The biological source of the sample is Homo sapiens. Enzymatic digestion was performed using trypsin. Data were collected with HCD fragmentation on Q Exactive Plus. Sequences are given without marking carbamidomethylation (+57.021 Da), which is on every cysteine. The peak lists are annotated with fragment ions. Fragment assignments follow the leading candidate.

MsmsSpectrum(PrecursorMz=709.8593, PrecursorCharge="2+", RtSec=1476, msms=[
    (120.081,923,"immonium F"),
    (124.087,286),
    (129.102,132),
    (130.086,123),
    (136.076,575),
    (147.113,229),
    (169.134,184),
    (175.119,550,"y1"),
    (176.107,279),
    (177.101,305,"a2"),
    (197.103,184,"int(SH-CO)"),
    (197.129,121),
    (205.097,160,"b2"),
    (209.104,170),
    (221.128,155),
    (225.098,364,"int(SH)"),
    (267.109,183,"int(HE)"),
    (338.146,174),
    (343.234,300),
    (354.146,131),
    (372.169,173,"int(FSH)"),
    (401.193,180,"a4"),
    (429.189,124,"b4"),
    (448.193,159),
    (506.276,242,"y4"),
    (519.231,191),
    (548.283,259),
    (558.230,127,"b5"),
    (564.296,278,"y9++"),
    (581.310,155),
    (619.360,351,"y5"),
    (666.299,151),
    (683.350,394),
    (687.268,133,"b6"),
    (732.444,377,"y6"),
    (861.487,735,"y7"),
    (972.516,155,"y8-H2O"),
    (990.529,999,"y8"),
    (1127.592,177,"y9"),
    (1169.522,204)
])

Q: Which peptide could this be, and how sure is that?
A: GFSHEEIISMLR (almost certain, 99%)

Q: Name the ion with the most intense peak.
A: The ion at m/z 990.529 is y8, corresponding to the last 8 residues (EEIISMLR), charge 1+.